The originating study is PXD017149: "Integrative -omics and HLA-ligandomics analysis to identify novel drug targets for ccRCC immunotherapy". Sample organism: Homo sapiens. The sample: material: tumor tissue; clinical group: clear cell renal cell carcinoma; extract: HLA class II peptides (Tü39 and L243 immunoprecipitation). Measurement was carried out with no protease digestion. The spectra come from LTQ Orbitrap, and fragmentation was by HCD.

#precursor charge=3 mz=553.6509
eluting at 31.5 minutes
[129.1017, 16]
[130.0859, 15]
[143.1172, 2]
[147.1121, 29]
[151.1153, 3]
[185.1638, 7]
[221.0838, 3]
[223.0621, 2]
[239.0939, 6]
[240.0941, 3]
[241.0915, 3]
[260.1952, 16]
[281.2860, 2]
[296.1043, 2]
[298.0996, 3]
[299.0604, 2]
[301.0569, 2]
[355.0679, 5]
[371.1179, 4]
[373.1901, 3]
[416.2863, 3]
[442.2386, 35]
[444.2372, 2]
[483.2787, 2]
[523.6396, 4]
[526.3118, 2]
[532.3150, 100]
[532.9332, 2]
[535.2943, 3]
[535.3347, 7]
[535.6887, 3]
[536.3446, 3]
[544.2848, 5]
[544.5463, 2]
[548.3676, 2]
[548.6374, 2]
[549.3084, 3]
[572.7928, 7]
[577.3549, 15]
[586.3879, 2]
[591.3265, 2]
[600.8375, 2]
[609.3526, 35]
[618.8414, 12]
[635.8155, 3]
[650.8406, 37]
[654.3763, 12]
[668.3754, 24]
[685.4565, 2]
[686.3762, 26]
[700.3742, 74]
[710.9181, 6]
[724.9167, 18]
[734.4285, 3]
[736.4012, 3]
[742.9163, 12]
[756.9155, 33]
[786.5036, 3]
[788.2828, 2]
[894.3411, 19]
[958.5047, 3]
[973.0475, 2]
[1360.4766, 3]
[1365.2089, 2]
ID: AVRDM(ox)RQTVAVGVIK
Estimated confidence: 0.99
Runners-up: none in contention
Formula: C70H127N23O21S
Precursor error: +0.7 ppm
Explained intensity: 64%
Bonds covered: 10 of 14
Neutral mass: 1657.931 Da
Order taken from the database: A1-D4, M5-R6
Interpreted peaks: 129.1017 = y1-H2O | 130.0859 = y1-NH3 | 143.1172 = a2 | 147.1121 = y1 | 260.1952 = y2 | 373.1901 = b6++ | 416.2863 = y4 | 442.2386 = b4 | 532.3150 = parent-CH4SO+++ | 572.7928 = b10++ | 577.3549 = y11-CH4SO++ | 586.3879 = y6 | 600.8375 = y11-NH3++ | 609.3526 = y11++ | 650.8406 = b12++ | 685.4565 = y7 | 700.3742 = b13++ | 736.4012 = y13-NH3++ | 756.9155 = b14++ | 786.5036 = y8